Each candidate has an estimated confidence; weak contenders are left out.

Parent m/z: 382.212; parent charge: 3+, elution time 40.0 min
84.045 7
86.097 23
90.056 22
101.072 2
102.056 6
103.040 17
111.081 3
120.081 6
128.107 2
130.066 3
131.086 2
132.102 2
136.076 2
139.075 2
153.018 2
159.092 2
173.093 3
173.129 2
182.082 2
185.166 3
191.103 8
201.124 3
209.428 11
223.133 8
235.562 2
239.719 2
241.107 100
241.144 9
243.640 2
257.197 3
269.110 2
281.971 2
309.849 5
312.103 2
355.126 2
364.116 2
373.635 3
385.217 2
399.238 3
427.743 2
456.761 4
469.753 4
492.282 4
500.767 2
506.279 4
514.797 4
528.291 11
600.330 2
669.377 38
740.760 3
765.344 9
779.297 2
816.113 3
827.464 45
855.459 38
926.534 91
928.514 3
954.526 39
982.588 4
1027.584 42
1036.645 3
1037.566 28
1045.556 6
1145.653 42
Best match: VERQRWVTA (99%)
Calculated monoisotopic mass: 1143.6149 Da; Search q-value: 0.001; Protein: Oxysterol-binding protein 1 (OSBP, P22059); Protein positions: 167-175; Organism: Homo sapiens; Neutral mass: 1143.614 Da; Residues the ladder does not order: E2-R3, Q4-R5
Assignments: 84.05 -> immonium E-H2O, 90.06 -> y1, 101.07 -> immonium Q, 102.06 -> immonium E, 159.09 -> immonium W, 173.09 -> y2-H2O, 191.10 -> y2, 201.12 -> a2, 385.22 -> b3, 528.29 -> b8++, 669.38 -> b5, 827.46 -> a6, 855.46 -> b6, 926.53 -> a7, 954.53 -> b7, 1037.57 -> b8-H2O, 1045.56 -> y8

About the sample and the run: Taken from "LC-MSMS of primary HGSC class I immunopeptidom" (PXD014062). Sample: Homo sapiens. Sample conditions: material: ovarian tumor tissue; clinical group: high-grade serous ovarian carcinoma; extract: MHC class I immunoprecipitated peptides (W6/32). A protease was not used on the sample before the peptides were measured. These spectra were measured on Q Exactive HF.